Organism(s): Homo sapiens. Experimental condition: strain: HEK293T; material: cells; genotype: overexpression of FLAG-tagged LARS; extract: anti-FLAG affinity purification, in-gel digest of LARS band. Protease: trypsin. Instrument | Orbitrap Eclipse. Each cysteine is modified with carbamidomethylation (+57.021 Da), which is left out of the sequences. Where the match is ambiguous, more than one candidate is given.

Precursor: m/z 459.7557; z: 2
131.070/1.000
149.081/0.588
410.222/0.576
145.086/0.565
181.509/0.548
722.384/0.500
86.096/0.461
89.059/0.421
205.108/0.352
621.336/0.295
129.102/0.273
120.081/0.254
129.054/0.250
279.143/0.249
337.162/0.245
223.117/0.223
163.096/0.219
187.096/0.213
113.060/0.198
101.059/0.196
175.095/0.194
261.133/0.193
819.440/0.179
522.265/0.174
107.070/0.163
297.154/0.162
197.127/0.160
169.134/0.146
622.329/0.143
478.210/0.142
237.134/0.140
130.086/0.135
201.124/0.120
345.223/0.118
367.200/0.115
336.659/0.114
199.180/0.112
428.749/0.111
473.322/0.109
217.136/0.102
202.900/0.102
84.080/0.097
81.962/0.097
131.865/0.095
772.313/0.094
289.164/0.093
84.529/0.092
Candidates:
1. VPTVSRPY | high, 98%
PTMs: none | Calculated monoisotopic mass: 917.4971 Da | Mass error: -0.2 ppm | Matched intensity: 18% | Bonds covered: 4 of 7 | Neutral mass: 917.497 Da | Specificity: one end was not made by the enzyme | Residues whose order the peaks leave open: S5-Y8
Fragment ions: a2 169.134 | b2 197.127 | y7++ 410.222 | y4 522.265 | y5 621.336 | y6 722.384 | y7 819.440